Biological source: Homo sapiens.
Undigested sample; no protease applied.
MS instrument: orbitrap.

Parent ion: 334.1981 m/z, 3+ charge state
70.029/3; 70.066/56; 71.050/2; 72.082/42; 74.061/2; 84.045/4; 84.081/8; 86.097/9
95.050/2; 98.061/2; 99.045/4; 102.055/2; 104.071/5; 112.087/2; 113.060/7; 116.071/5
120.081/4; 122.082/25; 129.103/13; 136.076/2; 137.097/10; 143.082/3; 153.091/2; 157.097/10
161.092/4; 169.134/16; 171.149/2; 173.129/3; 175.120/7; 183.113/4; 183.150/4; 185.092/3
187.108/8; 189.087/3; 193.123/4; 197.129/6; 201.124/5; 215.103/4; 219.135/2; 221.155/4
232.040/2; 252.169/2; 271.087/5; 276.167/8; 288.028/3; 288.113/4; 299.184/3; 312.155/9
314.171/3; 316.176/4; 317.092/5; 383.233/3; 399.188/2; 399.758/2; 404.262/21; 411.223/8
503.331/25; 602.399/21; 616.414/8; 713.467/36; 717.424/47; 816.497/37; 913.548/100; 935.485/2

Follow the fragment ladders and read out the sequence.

The precursor m/z of 334.1981 at charge 3+ translates to a neutral mass of 999.572 Da.

y ladder (C-terminus first), start = water + proton (19.018):
y1 175.120: +156.102 = R
y2 276.167: +101.047 = T
y3 404.262: +128.095 = K
y4 503.331: +99.069 = V
y5 602.399: +99.068 = V
y6 717.424: +115.025 = D
y7 816.497: +99.073 = V
y8 913.548: +97.051 = P
Final y -> MH+: 87.03 = S

b series read N-terminus first; origin at a proton (1.007):
b2 185.092: +184.085 = a gap that could be P + S
b4 399.188: +214.096 = a gap that could be D + V

The matched peptide reads SPVDVVKTR and has a calculated mass of 999.571 Da.

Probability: 99%
Matched peaks: 70.066 is Imm-P, 72.082 is Imm-V, 74.061 is Imm-T, 84.081 is Imm-K-NH3, 112.087 is Imm-R-NH3, 157.097 is a2, 169.134 is PV-CO internal, 175.120 is y1, 185.092 is b2, 187.108 is VD-CO internal, 197.129 is PV internal, 215.103 is VD internal, 252.169 is y4^2, 276.167 is y2, 312.155 is PVD internal, 314.171 is VDV internal, 399.188 is b4, 404.262 is y3, 411.223 is PVDV internal, 503.331 is y4, 602.399 is y5, 717.424 is y6, 816.497 is y7, 913.548 is y8